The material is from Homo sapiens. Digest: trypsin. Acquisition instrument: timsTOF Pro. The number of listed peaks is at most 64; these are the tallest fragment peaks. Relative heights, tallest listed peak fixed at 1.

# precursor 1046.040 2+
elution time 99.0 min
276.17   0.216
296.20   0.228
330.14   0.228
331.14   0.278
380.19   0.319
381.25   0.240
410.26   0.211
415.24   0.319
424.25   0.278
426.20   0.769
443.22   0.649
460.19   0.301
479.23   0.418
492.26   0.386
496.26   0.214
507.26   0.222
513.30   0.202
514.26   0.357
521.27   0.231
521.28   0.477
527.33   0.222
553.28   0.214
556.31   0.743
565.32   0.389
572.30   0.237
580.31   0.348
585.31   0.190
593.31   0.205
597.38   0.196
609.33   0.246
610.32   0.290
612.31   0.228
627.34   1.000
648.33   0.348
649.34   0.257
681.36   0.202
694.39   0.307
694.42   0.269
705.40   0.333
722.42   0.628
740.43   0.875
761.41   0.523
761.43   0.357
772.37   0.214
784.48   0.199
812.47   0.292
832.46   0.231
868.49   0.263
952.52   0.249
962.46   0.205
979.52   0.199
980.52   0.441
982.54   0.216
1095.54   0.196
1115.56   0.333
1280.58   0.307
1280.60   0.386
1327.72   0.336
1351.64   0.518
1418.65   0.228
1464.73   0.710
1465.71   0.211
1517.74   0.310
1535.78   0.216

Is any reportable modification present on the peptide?
No.

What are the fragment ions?
- y(2), 276.17
- y(6), 648.33
- y(7), 761.41
- y(8), 832.46
- y(9), 979.52
- y(12), 1280.60
- y(13), 1351.64
- y(14), 1464.73
- y(15), 1535.78
- b(4), 330.14
- b(5), 443.22
- b(6), 556.31
- b(7), 627.34
- b(8), 740.43
- b(10), 868.49
- y(15)-H2O, 1517.74
- b(5)-NH3, 426.20
- b(7)-H2O, 609.33
- b(7)-NH3, 610.32
- b(8)-H2O, 722.42
- b(12)-NH3, 1095.54

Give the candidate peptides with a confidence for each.
NGGTILAIAGEDFAIVASDTR
Confidence in the match: high